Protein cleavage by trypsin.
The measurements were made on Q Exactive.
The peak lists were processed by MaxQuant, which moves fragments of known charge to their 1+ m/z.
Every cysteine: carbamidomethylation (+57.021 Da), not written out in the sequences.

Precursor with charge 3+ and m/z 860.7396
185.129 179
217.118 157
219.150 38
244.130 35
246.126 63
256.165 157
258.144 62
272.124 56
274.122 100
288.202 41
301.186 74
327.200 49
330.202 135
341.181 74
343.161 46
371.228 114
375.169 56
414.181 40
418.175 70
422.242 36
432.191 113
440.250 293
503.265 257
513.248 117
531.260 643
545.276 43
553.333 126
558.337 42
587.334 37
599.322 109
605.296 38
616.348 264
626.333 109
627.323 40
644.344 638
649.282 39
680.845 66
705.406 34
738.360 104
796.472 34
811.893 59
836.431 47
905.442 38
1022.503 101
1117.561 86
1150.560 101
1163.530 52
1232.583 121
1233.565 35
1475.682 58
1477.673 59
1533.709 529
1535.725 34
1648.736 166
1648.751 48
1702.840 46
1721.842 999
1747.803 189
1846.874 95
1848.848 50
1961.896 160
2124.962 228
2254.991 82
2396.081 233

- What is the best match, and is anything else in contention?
  AIAAEYDVVDGPNDQGEMFTRPGK (prob. 99%)

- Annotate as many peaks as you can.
  - 301.19: y3
- 558.34: y5
- 705.41: y6
- 1022.50: y9
- 1150.56: y10
- 1533.71: y14
- 1648.74: y15
- 1747.80: y16
- 1846.87: y17
- 1961.90: y18
- 2124.96: y19
- 2396.08: y22
- 185.13: b2
- 256.17: b3
- 327.20: b4
- 272.12: int(AAE)

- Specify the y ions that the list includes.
  y3, y5, y6, y9, y10, y14, y15, y16, y17, y18, y19 and y22.

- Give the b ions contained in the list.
  b2, b3 and b4.